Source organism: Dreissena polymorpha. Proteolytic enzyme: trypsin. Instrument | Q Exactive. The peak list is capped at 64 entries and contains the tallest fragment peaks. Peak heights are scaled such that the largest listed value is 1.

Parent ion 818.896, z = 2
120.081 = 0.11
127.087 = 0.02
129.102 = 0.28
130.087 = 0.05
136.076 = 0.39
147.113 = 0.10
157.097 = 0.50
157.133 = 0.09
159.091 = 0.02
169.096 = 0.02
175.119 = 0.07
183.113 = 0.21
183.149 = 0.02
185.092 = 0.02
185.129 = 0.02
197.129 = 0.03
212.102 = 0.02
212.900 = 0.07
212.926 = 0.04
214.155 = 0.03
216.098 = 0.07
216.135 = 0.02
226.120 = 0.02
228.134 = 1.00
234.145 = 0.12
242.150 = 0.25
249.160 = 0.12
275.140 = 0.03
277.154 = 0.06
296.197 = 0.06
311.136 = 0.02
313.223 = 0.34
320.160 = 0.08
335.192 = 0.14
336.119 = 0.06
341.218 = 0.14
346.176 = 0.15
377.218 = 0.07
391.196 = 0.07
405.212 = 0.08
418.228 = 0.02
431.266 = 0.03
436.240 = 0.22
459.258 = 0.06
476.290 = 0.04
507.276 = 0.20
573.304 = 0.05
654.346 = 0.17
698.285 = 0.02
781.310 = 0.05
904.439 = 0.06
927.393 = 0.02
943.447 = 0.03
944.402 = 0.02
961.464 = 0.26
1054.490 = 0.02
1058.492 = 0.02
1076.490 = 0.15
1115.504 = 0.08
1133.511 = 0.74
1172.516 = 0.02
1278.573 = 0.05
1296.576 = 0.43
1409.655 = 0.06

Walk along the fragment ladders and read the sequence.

From precursor m/z 818.896 and charge 2+, the neutral mass comes to 1635.777 Da.

y ladder (C-terminus first), start = water + proton (19.018):
y1 147.113: +128.095 = K
y2 234.145: +87.032 = S
y3 335.192: +101.047 = T
y4 436.240: +101.048 = T
y5 507.276: +71.036 = A
y6 654.346: +147.070 = F
y8 904.439: +250.093 = tentatively S + Y, order unknown
y9 961.464: +57.025 = G
y10 1076.490: +115.026 = D
y11 1133.511: +57.021 = G
y12 1296.576: +163.065 = Y
y13 1409.655: +113.079 = L/I
From the final y ion to the whole peptide (MH+): 227.13 = tentatively A + R, or L/I + N, or Q + V, order unknown

b-ion ladder, read starting at the N-terminus, from a single proton (1.007):
b 157.097: +156.090 = tentatively R, or G + V, order unknown
b 228.134: +71.037 = A
b 341.218: +113.084 = L/I

Sequence with mass gaps: (156.090 Da)ALYGDG(250.093 Da)FATTSK. Mass does not tell L from I, so L stands for either.

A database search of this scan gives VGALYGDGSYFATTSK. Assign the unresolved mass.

The gap of 156.090 is VG, calculated 156.090.
The gap of 250.093 is SY, calculated 250.095.
The peptide's calculated mass is 1635.778 Da.

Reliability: 0.99
Peaks accounted for:
* 147.113 = y(1)
* 234.145 = y(2)
* 335.192 = y(3)
* 436.240 = y(4)
* 507.276 = y(5)
* 654.346 = y(6)
* 904.439 = y(8)
* 961.464 = y(9)
* 1076.490 = y(10)
* 1133.511 = y(11)
* 1296.576 = y(12)
* 1409.655 = y(13)
* 157.097 = b(2)
* 228.134 = b(3)
* 341.218 = b(4)
* 130.087 = y(1)-NH3
* 216.135 = y(2)-H2O
* 418.228 = y(4)-H2O
* 943.447 = y(9)-H2O
* 1115.504 = y(11)-H2O
* 1278.573 = y(12)-H2O
* 129.102 = a(2)
* 313.223 = a(4)
* 157.133 = internal-AL-CO
* 185.129 = internal-AL
* 242.150 = internal-GAL
* 249.160 = internal-LY-CO
* 277.154 = internal-LY
* 320.160 = internal-FAT
* 336.119 = internal-YGD
* 405.212 = internal-GALY
* 120.081 = immonium F
* 136.076 = immonium Y